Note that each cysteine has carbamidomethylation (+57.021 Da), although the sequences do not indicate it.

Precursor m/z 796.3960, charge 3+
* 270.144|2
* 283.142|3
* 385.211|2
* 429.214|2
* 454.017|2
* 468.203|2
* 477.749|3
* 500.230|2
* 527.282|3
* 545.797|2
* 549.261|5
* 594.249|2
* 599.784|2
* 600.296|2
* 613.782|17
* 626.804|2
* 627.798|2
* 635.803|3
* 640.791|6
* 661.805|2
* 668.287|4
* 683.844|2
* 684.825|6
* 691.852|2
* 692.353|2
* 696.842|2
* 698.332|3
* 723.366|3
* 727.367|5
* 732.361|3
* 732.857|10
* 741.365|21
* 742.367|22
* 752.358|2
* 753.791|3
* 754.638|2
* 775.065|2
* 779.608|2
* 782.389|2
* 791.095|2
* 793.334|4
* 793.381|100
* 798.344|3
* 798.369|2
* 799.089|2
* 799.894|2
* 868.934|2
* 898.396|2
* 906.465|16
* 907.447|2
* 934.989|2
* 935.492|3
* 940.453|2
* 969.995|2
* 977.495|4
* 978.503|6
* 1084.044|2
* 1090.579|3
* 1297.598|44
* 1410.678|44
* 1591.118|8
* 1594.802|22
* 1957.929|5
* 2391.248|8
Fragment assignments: 793.381 -> y(7) | 906.465 -> y(8) | 977.495 -> y(9) | 1090.579 -> y(10) | 545.797 -> y(10)++ | 1957.929 -> y(18) | 782.389 -> b(7) | 549.261 -> b(10)++ | 613.782 -> b(11)++ | 1297.598 -> b(12) | 1410.678 -> b(13) | 741.365 -> b(14)++ | 1594.802 -> b(15) | 640.791 -> b(12)-NH3++ | 696.842 -> b(13)-H2O++ | 732.361 -> b(14)-H2O++ | 732.857 -> b(14)-NH3++
Likeliest peptide: TQSLHTNSLDEAIALPTDFSAR
Confidence: 0.90
PTMs: none
Molecular formula: C102H163N29O37
Monoisotopic mass: 2386.1765 Da
Bonds covered: 8 of 21
Source protein: methylmalonyl-CoA mutase (Amuc_1983, B2UNS8)
Taxon: Akkermansia muciniphila
Precursor neutral mass: 2386.166 Da
Termini: one end was not made by the enzyme
Order not fixed by the main ion series: T1-L4, H5-N7, S8-D10, P16-R22

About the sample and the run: Taxonomy: Akkermansia muciniphila ATCC BAA-835. Sample conditions: strain: ATCC BAA-835; treatment: monoculture; medium: BHI base medium; material: cell pellet; time: 24 h. The sample was digested using trypsin. The mass spectrometer used for acquisition was timsTOF Pro.